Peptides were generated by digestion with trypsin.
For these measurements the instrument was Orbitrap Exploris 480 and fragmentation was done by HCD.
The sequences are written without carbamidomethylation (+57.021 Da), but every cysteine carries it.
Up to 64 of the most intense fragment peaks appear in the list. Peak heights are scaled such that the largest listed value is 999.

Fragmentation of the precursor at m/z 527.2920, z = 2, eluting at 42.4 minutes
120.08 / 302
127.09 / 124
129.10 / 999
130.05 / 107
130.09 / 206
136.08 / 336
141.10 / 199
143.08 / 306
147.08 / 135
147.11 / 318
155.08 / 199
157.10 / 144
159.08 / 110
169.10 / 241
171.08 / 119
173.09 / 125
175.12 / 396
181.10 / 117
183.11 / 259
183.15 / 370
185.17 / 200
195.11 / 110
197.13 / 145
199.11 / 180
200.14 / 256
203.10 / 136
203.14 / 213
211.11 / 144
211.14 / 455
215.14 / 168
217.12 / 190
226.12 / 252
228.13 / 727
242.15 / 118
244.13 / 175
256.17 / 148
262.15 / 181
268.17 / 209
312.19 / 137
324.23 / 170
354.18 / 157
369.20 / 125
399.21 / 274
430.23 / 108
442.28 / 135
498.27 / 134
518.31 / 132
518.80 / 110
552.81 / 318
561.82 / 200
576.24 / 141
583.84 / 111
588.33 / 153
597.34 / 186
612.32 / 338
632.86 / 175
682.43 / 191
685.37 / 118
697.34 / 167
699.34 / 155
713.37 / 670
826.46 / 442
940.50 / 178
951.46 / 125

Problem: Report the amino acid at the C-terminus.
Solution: Arginine, written R.

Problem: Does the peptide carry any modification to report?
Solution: The answer is no.

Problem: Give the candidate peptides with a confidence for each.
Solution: LNLTNVHSR
Assignment confidence: 0.99

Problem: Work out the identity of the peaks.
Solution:
175.12,y_1
200.14,a_2
211.11,b_2-17
228.13,b_2
262.15,y_2
399.21,y_3
498.27,y_4
612.32,y_5
713.37,y_6
826.46,y_7
940.50,y_8

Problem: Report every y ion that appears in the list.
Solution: y1, y2, y3, y4, y5, y6, y7 and y8.

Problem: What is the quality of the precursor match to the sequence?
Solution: From the calculated m/z, 527.2936, an error of -3.1 ppm follows.

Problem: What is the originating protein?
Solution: Ribosomal eL28/Mak16 domain-containing protein (SEUCBS140593_010083, A0ABP0CZX8, Sporothrix eucalyptigena), residues 38 to 46 (other genes whose proteins hold it: 2).